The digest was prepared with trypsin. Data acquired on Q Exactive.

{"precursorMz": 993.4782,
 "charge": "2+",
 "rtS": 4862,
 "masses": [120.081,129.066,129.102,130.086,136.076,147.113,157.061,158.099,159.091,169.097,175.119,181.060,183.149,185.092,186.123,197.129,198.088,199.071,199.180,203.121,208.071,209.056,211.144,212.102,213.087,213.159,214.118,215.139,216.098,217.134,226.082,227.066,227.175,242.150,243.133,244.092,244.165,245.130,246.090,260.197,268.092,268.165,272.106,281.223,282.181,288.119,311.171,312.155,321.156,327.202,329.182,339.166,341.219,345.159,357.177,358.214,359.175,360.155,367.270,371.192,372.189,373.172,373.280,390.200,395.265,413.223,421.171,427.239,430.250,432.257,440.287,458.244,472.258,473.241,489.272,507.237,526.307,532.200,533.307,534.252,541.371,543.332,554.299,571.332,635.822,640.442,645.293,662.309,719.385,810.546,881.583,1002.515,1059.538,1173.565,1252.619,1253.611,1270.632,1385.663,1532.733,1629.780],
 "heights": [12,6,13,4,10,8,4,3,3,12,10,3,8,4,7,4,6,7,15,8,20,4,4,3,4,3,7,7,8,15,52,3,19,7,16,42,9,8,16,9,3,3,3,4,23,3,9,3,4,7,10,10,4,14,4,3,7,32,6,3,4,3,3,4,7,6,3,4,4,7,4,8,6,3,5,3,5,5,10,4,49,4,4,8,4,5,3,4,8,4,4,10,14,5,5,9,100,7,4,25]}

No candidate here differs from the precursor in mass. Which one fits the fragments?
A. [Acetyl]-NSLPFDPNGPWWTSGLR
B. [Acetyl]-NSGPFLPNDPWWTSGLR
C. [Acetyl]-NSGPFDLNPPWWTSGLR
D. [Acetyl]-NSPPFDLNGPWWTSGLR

A, i.e. [Acetyl]-NSLPFDPNGPWWTSGLR.

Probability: 90%
Ions assigned: 1270.632 is y11; 226.082 is b2-18; 244.092 is b2; 360.155 is PFD internal; 1629.780 is y14; 1059.538 is y9; 120.081 is imm F; 1002.515 is y8; 339.166 is b3-18; 175.119 is y1; 533.307 is y5; 329.182 is a3; 1253.611 is y11-17; 216.098 is a2; 719.385 is y6; 1385.663 is y12; 432.257 is y4; 129.066 is a1; 1252.619 is y11-18; 357.177 is b3; 157.061 is b1; 635.822 is y11^2+; 1532.733 is y13; 473.241 is LPFD internal; 227.066 is b2-17; 358.214 is LPF internal; 159.091 is imm W